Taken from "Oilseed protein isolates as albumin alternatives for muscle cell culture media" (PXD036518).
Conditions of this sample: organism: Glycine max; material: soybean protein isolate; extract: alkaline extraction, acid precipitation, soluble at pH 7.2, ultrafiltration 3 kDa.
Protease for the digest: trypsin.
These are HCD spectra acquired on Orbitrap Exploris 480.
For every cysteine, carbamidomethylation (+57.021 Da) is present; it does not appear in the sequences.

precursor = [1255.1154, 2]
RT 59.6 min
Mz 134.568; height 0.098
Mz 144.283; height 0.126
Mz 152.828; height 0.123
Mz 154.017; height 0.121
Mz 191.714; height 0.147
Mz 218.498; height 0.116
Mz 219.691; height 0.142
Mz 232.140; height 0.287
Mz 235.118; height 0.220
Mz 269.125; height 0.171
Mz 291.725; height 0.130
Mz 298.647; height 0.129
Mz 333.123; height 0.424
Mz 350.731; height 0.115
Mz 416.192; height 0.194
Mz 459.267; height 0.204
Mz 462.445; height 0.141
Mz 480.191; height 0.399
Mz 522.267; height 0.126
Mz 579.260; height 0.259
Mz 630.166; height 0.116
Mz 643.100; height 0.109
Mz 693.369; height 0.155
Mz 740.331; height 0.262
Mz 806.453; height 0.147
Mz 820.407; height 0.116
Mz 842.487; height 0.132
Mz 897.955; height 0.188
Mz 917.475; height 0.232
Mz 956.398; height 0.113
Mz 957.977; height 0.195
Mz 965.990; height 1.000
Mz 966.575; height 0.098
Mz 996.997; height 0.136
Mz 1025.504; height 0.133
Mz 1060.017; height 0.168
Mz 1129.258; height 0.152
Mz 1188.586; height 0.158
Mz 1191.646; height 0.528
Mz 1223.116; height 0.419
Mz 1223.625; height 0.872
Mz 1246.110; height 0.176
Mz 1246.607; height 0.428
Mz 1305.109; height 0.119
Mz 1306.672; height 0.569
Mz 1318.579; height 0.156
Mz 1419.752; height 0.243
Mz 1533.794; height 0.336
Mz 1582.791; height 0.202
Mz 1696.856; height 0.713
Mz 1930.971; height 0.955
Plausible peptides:
  NAM(+15.99)FVPHYNLN(+0.98)ANSIIYALNGR 99%
Chemical formula: C112H169N31O33S
Monoisotopic mass: 2508.2220 Da
Precursor error: -2.3 ppm
Intensity explained: 72%
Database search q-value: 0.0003
Order taken from the database: N1-M3, A12-I15, Y17-A18, L19-N20, G21-R22
Peak assignments:
y2 232.140
y4 459.267
y6 693.369
y7 806.453
y11 1191.646
y12 1306.672
y13 1419.752
y14 1533.794
y15 1696.856
y16(2+) 917.475
y17 1930.971
y17(2+) 965.990
b3 333.123
b4 480.191
b5 579.260
b11 1318.579
b3-CH4SO 269.125
b4-CH4SO 416.192
prec-CH4SO(2+) 1223.116
prec-H2O(2+) 1246.110
prec-NH3(2+) 1246.607
internal PH 235.118
internal PHYNLN(+0.98) 740.331
prec-CH4SO(2+) iso1 1223.625